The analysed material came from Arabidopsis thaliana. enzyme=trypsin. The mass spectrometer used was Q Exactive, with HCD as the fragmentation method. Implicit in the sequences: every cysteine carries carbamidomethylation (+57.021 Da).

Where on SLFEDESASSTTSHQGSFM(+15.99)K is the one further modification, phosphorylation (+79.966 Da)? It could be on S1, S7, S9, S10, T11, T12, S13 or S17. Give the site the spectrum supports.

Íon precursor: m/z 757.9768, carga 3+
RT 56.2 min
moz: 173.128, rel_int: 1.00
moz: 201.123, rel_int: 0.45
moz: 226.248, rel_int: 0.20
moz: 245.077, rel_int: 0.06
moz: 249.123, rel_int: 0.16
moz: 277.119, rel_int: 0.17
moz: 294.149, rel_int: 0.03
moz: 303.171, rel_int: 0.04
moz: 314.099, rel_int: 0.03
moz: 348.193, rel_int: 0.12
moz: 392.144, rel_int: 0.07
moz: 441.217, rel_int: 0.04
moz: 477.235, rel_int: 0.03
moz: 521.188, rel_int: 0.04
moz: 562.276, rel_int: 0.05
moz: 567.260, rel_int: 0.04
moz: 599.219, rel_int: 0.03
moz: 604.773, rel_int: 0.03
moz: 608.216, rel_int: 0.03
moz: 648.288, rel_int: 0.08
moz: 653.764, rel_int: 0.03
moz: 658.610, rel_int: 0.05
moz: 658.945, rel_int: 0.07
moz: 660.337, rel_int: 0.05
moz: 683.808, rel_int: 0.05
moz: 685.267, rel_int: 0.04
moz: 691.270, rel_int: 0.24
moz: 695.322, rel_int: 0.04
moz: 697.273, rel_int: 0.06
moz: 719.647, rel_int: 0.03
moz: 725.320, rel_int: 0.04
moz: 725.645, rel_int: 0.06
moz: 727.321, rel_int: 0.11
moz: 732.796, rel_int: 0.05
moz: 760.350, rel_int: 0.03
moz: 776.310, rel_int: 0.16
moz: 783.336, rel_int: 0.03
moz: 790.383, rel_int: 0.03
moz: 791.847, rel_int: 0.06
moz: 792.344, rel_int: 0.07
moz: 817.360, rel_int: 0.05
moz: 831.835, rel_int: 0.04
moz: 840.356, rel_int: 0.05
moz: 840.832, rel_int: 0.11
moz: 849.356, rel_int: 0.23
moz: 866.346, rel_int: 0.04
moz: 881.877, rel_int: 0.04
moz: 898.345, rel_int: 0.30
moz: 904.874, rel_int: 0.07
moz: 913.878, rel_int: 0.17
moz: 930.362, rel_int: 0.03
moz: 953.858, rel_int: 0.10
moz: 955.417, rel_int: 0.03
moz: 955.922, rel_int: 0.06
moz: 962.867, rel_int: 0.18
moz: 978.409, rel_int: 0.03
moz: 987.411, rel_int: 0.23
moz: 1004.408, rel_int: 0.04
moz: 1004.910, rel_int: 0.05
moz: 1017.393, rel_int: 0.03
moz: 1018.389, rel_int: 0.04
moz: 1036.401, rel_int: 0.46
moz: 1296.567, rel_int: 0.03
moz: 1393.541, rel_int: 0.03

Putting the modification on S17 matches y4 at 608.216 and y7 at 930.362; putting it on S13 does not. Take y4 at 608.216, y7 at 930.362 and y8 at 1017.393: this evidence fits S17 and not T12. Checked against y4 at 608.216, y7 at 930.362 and y8 at 1017.393: S17 fits, no fit for T11. The peptide is SLFEDESASSTTSHQGS(+79.97)FM(+15.99)K, with the modification on S17.

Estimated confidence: 0.99
Peak annotations: 294.149 = y2, 441.217 = y3, 608.216 = y4, 930.362 = y7, 1017.393 = y8, 653.764 = y11++, 1393.541 = y12, 697.273 = y12++, 732.796 = y13++, 776.310 = y14++, 840.832 = y15++, 898.345 = y16++, 962.867 = y17++, 1036.401 = y18++, 691.270 = y18+++, 201.123 = b2, 348.193 = b3, 477.235 = b4, 277.119 = y2-NH3, 567.260 = y5-H3PO4, 695.322 = y6-H3PO4, 604.773 = y11-H3PO4++, 648.288 = y12-H3PO4++, 683.808 = y13-H3PO4++, 727.321 = y14-H3PO4++, 791.847 = y15-H3PO4++, 831.835 = y15-H2O++, 849.356 = y16-H3PO4++, 866.346 = y16-CH4SO++, 913.878 = y17-H3PO4++, 953.858 = y17-H2O++, 987.411 = y18-H3PO4++, 1004.408 = y18-CH4SO++, 173.128 = a2, 725.320 = precursor-H3PO4+++, 245.077 = internal-ED, 392.144 = internal-FED, 521.188 = internal-FEDE, 792.344 = y15-H3PO4++ M+1, 1004.910 = y18-CH4SO++ M+1, 1018.389 = y8 M+1